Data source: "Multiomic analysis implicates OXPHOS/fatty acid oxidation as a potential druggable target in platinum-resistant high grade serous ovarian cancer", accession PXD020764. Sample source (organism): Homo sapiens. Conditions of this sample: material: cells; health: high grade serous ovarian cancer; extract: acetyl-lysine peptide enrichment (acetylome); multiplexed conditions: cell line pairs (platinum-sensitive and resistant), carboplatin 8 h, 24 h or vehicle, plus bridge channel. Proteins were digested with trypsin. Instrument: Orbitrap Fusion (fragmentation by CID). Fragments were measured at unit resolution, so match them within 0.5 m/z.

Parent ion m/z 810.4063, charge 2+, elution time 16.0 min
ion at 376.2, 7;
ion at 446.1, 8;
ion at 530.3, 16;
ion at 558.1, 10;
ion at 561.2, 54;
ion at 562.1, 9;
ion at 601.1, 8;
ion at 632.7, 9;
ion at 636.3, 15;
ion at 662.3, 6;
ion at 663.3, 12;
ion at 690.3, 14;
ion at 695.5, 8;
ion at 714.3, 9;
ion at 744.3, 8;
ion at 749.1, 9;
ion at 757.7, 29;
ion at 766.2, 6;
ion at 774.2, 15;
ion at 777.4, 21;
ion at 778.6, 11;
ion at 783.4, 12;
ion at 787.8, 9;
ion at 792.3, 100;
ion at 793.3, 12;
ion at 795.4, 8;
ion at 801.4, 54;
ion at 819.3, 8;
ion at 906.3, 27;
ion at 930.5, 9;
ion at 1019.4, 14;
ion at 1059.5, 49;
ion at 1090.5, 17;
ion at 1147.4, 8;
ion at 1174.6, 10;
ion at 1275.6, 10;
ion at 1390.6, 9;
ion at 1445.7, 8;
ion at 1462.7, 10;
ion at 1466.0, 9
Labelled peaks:
530.3 → y(4)
601.1 → y(5) +A
930.5 → y(8) +ESL
1059.5 → y(9) +E
1174.6 → y(10) +D
446.1 → b(2) +[+229.1629]-SE
561.2 → b(3) +D
690.3 → b(4) +E
819.3 → b(5) +E
906.3 → b(6) +S
1019.4 → b(7) +L
1090.5 → b(8) +A
1147.4 → b(9) +G
1275.6 → b(10) +Q
1445.7 → b(11) +K[+42.0106]
783.4 → y(7)-H2O
662.3 → a(4)
714.3 → y(6) or b(11)-H2O^2+
562.1 → b(3) isotope
Candidate: [+229.1629]-SEDEESLAGQK[+42.0106]R
Probability: 99%
Molecular formula: C63[13C]4H111N18[15N]O27
Theoretical neutral mass: 1618.8001 Da
Precursor error: -1.3 ppm
Matched intensity: 44%
Cleavages seen: 10 of 11
Organism: Homo sapiens
Observed mass: 1618.798 Da